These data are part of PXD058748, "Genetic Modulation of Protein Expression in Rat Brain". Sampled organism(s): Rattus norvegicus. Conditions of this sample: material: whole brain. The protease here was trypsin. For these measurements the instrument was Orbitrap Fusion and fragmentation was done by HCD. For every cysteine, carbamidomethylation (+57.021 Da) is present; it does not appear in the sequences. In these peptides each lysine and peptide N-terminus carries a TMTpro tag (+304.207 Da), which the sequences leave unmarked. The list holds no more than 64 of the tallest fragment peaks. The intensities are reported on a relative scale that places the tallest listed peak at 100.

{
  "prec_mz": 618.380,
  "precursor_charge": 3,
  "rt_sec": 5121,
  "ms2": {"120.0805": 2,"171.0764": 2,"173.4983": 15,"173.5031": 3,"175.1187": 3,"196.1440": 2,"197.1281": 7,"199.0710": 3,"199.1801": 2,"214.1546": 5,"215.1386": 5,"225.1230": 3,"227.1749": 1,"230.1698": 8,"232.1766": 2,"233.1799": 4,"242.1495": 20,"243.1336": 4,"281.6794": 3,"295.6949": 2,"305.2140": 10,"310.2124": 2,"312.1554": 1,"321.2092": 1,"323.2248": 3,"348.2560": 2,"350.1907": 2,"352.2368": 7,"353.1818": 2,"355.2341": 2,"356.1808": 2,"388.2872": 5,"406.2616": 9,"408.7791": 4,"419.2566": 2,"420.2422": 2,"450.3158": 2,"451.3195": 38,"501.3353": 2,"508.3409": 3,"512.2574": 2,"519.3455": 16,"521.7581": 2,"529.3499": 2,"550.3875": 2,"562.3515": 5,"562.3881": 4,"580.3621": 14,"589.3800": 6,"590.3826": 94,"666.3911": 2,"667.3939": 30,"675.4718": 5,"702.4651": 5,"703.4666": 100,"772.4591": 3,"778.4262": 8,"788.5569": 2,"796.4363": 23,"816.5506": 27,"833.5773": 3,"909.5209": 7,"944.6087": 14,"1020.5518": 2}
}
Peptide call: TLAILQIESEK, probability 0.99
Mods: only the fixed ones
Calculated monoisotopic mass: 1852.1167 Da
Protein match: NADH dehydrogenase [ubiquinone] 1 beta subcomplex subunit 5, mitochondrial (Ndufb5, D4A565)
Residues: 178-188
Precursor neutral mass: 1852.118 Da
Residues the ladder does not order: none
Assignments: 703.4666 = b4 | 590.3826 = b3 | 451.3195 = y1 | 667.3939 = y3 | 816.5506 = b5 | 796.4363 = y4 | 242.1495 = internal-LQ | 519.3455 = b2 | 944.6087 = b6 | 580.3621 = y2 | 305.2140 = cleaved tag | 406.2616 = b1 | 778.4262 = y4-H2O | 909.5209 = y5 | 215.1386 = internal-IE-CO | 214.1546 = internal-LQ-CO | 675.4718 = a4 | 562.3515 = y2-H2O | 243.1336 = internal-IE | 562.3881 = a3 | 281.6794 = y2-H2O++ | 225.1230 = internal-IE-H2O | 199.1801 = internal-IL-CO | 788.5569 = a5 | 501.3353 = b2-H2O | 355.2341 = internal-ILQ | 1020.5518 = y6-NH3 | 227.1749 = internal-IL